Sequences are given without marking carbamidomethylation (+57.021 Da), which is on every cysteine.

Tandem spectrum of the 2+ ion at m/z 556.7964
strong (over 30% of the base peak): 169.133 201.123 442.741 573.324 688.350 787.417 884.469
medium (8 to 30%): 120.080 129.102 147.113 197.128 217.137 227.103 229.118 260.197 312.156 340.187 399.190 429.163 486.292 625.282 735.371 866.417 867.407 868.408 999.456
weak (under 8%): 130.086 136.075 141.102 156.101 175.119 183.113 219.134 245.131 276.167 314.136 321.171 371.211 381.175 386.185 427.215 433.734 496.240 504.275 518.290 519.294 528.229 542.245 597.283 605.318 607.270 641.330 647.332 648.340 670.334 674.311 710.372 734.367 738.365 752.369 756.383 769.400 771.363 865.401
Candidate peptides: {"DIPVDSPELK": 0.99}
Modified residues: none; Precursor mass error: +1.9 ppm; Explained intensity: 76%; Bond coverage: 7 of 9; Order taken from the database: D1-I2, P7-E8
Peak identities: 688.350: y6; 201.123: a2; 442.741: y8²⁺; 169.133: PV-CO internal; 884.469: y8; 787.417: y7; 573.324: y5; 486.292: y4; 260.197: y2; 197.128: PV internal; 625.282: PVDSPE internal; 399.190: PVDS internal; 147.113: y1; 312.156: PVD internal; 129.102: y1-H2O; 227.103: PE internal; 229.118: b2; 429.163: DSPE internal; 340.187: PEL internal; 130.086: y1-NH3; 314.136: SPE internal; 670.334: y6-H2O; 496.240: PVDSP internal; 433.734: y8-H2O²⁺

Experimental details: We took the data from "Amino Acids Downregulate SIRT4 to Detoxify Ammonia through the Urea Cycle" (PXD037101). Sampled organism(s): Mus musculus. Experimental condition: material: liver; extract: carbamyl-lysine peptide immunoenrichment. The proteins were cleaved with trypsin. Run on Orbitrap Fusion Lumos, fragmented with HCD.